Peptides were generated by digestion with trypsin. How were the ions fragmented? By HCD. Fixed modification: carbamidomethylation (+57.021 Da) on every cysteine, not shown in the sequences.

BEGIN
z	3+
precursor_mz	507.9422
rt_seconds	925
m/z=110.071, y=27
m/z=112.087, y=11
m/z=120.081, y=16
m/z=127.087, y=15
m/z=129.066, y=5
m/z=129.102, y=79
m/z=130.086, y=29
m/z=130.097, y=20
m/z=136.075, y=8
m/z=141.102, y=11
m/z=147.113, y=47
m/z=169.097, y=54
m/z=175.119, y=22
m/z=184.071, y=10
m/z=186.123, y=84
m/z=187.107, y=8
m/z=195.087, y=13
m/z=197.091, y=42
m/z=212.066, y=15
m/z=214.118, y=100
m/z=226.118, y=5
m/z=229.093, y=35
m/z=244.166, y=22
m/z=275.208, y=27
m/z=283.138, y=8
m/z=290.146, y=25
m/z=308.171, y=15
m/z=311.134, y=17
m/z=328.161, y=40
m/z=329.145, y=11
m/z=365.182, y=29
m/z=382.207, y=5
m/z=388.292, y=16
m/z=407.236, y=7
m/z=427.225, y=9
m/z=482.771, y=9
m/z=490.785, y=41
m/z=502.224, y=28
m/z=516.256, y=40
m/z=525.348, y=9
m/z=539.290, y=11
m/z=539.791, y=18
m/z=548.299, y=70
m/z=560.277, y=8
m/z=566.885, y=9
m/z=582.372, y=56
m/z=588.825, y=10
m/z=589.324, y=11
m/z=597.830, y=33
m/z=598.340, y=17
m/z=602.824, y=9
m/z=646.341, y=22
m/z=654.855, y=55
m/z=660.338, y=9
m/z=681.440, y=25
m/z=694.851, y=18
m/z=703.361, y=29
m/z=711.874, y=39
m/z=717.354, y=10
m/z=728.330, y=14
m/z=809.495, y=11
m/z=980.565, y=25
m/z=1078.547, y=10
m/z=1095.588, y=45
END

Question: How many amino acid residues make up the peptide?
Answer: Length: 14 residues.

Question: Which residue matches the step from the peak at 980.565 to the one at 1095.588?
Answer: It works out to 115.023, which fits asparagine (N) with deamidation (residue mass 115.027).

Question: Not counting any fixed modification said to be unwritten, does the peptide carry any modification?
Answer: Yep: deamidation on N5.

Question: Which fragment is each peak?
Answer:
110.07: immonium H
129.10: y1-H2O
130.09: y1-NH3
147.11: y1
186.12: a2
195.09: int. GH
197.09: b2-NH3
214.12: b2
229.09: int. NN
275.21: y2
308.17: int. GHL
311.13: b3-NH3
328.16: b3
329.15: int. NVN(deam)
388.29: y3
427.23: b4
490.79: y9²⁺
525.35: y4
539.79: y10-NH3²⁺
548.30: y10²⁺
582.37: y5
589.32: y11-NH3²⁺
597.83: y11²⁺
646.34: y12-NH3²⁺
654.86: y12²⁺
681.44: y6
703.36: y13-NH3²⁺
711.87: y13²⁺
809.50: y7
980.57: y9
1095.59: y10

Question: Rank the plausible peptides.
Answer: VNNVN(deam)GNQVGHLKK (0.99)